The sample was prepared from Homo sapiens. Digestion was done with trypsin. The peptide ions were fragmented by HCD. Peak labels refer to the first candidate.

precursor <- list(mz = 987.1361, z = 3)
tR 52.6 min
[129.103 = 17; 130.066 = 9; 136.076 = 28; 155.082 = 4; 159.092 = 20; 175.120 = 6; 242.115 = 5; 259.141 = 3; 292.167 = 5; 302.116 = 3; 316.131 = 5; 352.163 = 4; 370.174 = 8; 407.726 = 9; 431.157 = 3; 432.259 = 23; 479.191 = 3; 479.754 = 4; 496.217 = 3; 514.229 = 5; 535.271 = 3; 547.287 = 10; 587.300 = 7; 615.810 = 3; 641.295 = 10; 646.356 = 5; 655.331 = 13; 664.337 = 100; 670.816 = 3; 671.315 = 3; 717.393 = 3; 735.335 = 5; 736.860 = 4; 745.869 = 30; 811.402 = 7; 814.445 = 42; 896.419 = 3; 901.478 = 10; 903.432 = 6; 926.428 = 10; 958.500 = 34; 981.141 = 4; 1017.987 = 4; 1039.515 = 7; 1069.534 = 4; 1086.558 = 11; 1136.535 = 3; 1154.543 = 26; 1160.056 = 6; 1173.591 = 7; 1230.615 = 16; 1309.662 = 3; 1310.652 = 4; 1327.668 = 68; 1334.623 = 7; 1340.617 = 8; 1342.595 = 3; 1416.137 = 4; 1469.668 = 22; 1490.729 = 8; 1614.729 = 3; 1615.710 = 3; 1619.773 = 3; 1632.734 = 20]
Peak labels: 175.120: y(1) +R, 432.259: y(3) +KE, 547.287: y(4) +D, 646.356: y(5) +V, 717.393: y(6) +A, 814.445: y(7) +P, 407.726: y(7)++, 901.478: y(8) +S, 958.500: y(9) +G, 479.754: y(9)++, 1086.558: y(10) +Q, 1173.591: y(11) +S, 587.300: y(11)++, 1230.615: y(12) +G, 615.810: y(12)++, 1327.668: y(13) +P, 664.337: y(13)++, 1490.729: y(14) +Y, 745.869: y(14)++, 1619.773: y(15) +E, 903.432: y(16)++ +W, 1160.056: y(21)++, 1334.623: y(24)++ +SFD, 1416.137: y(25)++ +Y, 292.167: b(2) +KY, 641.295: b(5) +SFD, 811.402: b(7) +GL, 926.428: b(8) +D, 1039.515: b(9) +L, 1154.543: b(10) +D, 1340.617: b(11) +W, 670.816: b(11)++, 1469.668: b(12) +E, 735.335: b(12)++, 1632.734: b(13) +Y, 1069.534: y(10)-NH3, 535.271: y(10)-NH3++, 1309.662: y(13)-H2O, 655.331: y(13)-H2O++, 736.860: y(14)-H2O++, 1136.535: b(10)-H2O, 1614.729: b(13)-H2O, 1615.710: b(13)-NH3, 155.082: int PG, 242.115: int PGS, 302.116: int DW, 316.131: int WE, 370.174: int PGSQ, 431.157: int DWE, 479.191: int WEY, 514.229: int PGSQGS, 136.076: Y immonium, 159.092: W immonium, 671.315: b(11)++ isotope
Call: KYSFDGLDLDWEYPGSQGSPAVDKER (firm, 99%)
Mods: none | Formula: C132H191N33O45 | Calculated monoisotopic mass: 2958.3672 Da | Precursor mass error: +6.5 ppm | Source protein: Chitotriosidase-1 (CHIT1, Q13231) | Precursor neutral mass: 2958.386 Da | Order taken from the database: S3-D5, G6-L7, K24-E25